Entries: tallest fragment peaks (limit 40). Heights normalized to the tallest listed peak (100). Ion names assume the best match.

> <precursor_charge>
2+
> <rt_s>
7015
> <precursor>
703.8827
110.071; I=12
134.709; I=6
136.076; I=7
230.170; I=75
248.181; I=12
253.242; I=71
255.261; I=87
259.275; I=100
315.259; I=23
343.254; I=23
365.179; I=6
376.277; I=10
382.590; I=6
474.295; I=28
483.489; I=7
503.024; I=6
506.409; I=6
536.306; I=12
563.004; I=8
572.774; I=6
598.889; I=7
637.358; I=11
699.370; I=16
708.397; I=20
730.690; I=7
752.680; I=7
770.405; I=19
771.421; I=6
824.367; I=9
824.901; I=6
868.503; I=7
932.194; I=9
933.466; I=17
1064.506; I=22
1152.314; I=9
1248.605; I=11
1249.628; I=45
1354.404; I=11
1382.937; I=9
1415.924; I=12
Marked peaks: 376.277: y1 +K(tmt), 536.306: y2 +C(cam), 699.370: y3 +Y, 770.405: y4 +A, 933.466: y5 +Y, 1064.506: y6 +M, 343.254: b1 +(tmt)-I, 474.295: b2 +M, 637.358: b3 +Y, 708.397: b4 +A, 315.259: a1, 136.076: imm(Y), 230.170: intact tag
Putative IDs:
1) (tmt)-IMYAYC(cam)K(tmt) (prob. 99%)
Mods: a TMT 6/10/11-plex tag on the N-terminus, carbamidomethylation on C6 and a TMT 6/10/11-plex tag on K7
Monoisotopic mass: 1405.7504 Da
Error: +0.3 ppm
Matched intensity: 37%
Cleavages seen: 6 of 6
From protein: Drebrin-like protein (MGAL_10B017490, A0A8B6H197)
Location: 62-68
Stretches of unproven order: none

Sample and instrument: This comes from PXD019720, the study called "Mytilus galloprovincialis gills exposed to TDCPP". The sample was obtained from Mytilus galloprovincialis. Recorded for this sample: run type: fraction series; material: gills; mixed conditions: control, solvent control (acetone) and TDCPP 10 µg/L at 7 and 28 days; extract: high pH reversed-phase peptide fraction; fraction: fraction 8. Peptides were generated by digestion with trypsin. MS/MS acquired on LTQ Orbitrap Elite.